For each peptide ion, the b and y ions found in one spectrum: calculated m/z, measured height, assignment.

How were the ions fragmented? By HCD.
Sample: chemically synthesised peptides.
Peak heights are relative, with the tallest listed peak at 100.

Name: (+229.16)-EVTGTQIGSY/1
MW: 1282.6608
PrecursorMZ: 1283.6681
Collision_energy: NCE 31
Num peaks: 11
359.2128 31 b1
458.2812 32 b2
559.3289 30 b3
567.2773 1 y5
616.3503 21 b4
717.3980 39 b5
826.3941 1 y8
845.4566 100 b6
958.5406 46 b7
1015.5621 24 b8
1102.5941 16 b9

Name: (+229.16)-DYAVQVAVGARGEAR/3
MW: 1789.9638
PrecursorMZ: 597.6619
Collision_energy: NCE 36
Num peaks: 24
175.1190 55 y1
246.1561 97 y2
345.1971 27 b1
358.6935 3 y7(2+)
408.2278 6 y8(2+)
432.2201 9 y4
508.2605 15 b2
557.3098 6 y11(2+)
579.2976 64 b3
606.8440 12 y12(2+)
642.3625 15 y13(2+)
659.3583 6 y6
678.3660 61 b4
680.3828 15 b11(2+)
708.8935 6 b12(2+)
716.3798 9 y7
723.8942 58 y14(2+)
773.4148 100 b13(2+)
806.4246 64 b5
808.9333 18 b14(2+)
815.4482 6 y8
886.4854 9 y9
905.4930 15 b6
976.5301 12 b7

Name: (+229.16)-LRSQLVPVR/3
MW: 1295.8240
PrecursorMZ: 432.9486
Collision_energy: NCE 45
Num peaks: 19
175.1190 100 y1
186.1237 5 y3(2+)
250.1813 13 b2(2+)
274.1874 14 y2
293.6974 11 b3(2+)
343.2543 17 b1
357.7266 58 b4(2+)
371.2401 57 y3
414.2687 24 b5(2+)
463.8029 9 b6(2+)
470.3085 17 y4
477.7958 2 y8(2+)
499.3554 2 b2
583.3926 9 y5
586.3874 26 b3
711.4512 4 y6
714.4460 11 b4
798.4832 9 y7
827.5300 10 b5

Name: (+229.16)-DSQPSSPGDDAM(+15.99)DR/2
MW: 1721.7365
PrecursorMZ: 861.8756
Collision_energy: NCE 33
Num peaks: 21
175.1190 57 y1
290.1459 6 y2
345.1971 48 b1
432.2292 25 b2
437.1813 1 y3
508.2184 43 y4
560.2878 100 b3
623.2454 31 y5
657.3405 4 b4
744.3726 14 b5
831.4046 39 b6
892.3465 14 y8
979.3785 4 y9
985.4788 2 b8
1066.4105 2 y10
1100.5057 31 b9
1163.4634 25 y11
1215.5327 24 b10
1286.5698 3 b11
1378.5540 6 y13
1548.6322 5 b13

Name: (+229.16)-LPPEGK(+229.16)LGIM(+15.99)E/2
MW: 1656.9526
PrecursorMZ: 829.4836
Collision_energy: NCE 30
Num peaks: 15
148.0604 1 y1
295.0958 3 y2
343.2543 100 b1
440.3070 5 b2
540.8445 3 b6(2+)
597.3865 8 b7(2+)
609.8337 5 y9(2+)
625.8973 4 b8(2+)
658.3601 85 y10(2+)
666.4024 4 b4
682.4393 15 b9(2+)
755.9570 11 b10(2+)
992.5648 4 y7
1218.6602 3 y9
1315.7129 26 y10

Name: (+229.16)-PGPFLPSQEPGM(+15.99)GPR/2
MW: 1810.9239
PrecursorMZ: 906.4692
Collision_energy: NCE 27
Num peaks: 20
175.1190 5 y1
272.1717 7 y2
327.2230 3 b1
329.1932 14 y3
384.2444 57 b2
476.2286 2 y4
481.2972 2 b3
628.3656 32 b4
630.3028 76 y6
714.8506 2 y13(2+)
741.4497 100 b5
759.3454 3 y7
887.4040 2 y8
925.5345 5 b7
1053.5930 6 b8
1071.4888 40 y10
1182.6356 50 b9
1184.5729 5 y11
1428.6940 7 y13
1485.7155 3 y14

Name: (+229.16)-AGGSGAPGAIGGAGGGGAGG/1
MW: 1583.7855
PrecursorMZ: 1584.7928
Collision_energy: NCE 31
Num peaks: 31
301.2073 9 b1
358.2288 5 b2
375.1623 2 y6
415.2502 6 b3
432.1837 4 y7
502.2823 11 b4
503.2209 3 y8
559.3038 25 b5
560.2423 5 y9
617.2638 15 y10
630.3409 100 b6
727.3936 5 b7
730.3478 6 y11
784.4151 19 b8
801.3849 2 y12
855.4522 63 b9
858.4064 2 y13
955.4592 80 y14
968.5363 56 b10
1025.5577 17 b11
1026.4963 5 y15
1082.5792 16 b12
1083.5178 3 y16
1153.6163 19 b13
1210.6378 10 b14
1267.6592 8 b15
1284.5928 2 y19
1324.6807 7 b16
1381.7021 7 b17
1452.7393 9 b18
1509.7607 4 b19

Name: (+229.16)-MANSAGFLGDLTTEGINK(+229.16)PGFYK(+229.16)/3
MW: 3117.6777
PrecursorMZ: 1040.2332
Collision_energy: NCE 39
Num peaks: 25
361.2107 22 b1
376.2757 32 y1
432.2478 19 b2
539.3391 14 y2
546.2907 19 b3
599.3734 5 y6(2+)
633.3228 21 b4
656.3949 9 y7(2+)
704.3599 22 b5
741.4477 13 y9(2+)
743.4290 9 y4
761.3813 27 b6
840.4817 100 y5
856.4928 4 y11(2+)
908.4498 30 b7
963.5587 11 y13(2+)
1021.5338 18 b8
1078.5553 7 b9
1140.1089 8 b18(2+)
1193.5823 28 b10
1197.7396 5 y6
1208.1698 4 y18(2+)
1306.6663 5 b11
1311.7825 10 y7
1407.7140 4 b12

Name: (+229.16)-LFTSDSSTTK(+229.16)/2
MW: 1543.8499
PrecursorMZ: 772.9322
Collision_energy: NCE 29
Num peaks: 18
343.2543 69 b1
376.2757 24 y1
477.3234 12 y2
490.3227 38 b2
578.3711 12 y3
591.3704 21 b3
665.4031 13 y4
678.4024 10 b4
752.4351 100 y5
793.4293 99 b5
867.4621 13 y6
880.4614 8 b6
954.4941 25 y7
967.4934 7 b7
1055.5417 41 y8
1068.5410 7 b8
1169.5887 8 b9
1202.6102 53 y9

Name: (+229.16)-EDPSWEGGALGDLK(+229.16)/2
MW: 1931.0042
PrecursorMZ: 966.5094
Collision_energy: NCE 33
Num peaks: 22
359.2128 13 b1
376.2757 15 y1
474.2397 100 b2
489.3598 45 y2
571.2925 2 b3
604.3867 4 y3
658.3245 5 b4
661.4082 12 y4
774.4922 6 y5
844.4039 5 b5
902.5508 3 y7
959.5723 15 y8
973.4465 9 b6
1030.4679 2 b7
1087.4894 2 b8
1088.6149 6 y9
1158.5265 4 b9
1271.6106 2 b10
1274.6942 2 y10
1443.6589 6 b12
1458.7791 14 y12
1573.8059 1 y13

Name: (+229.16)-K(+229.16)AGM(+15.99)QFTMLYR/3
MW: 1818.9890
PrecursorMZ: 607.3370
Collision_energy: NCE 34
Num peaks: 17
175.1190 100 y1
294.2177 18 b1(2+)
329.7362 18 b2(2+)
338.1823 8 y2
358.2470 24 b3(2+)
431.7647 10 b4(2+)
451.2664 9 y3
495.7940 19 b5(2+)
569.3282 16 b6(2+)
582.3068 18 y4
619.8520 46 b7(2+)
683.3545 24 y5
685.3723 39 b8(2+)
741.9143 27 b9(2+)
823.4459 7 b10(2+)
830.4229 19 y6
958.4815 15 y7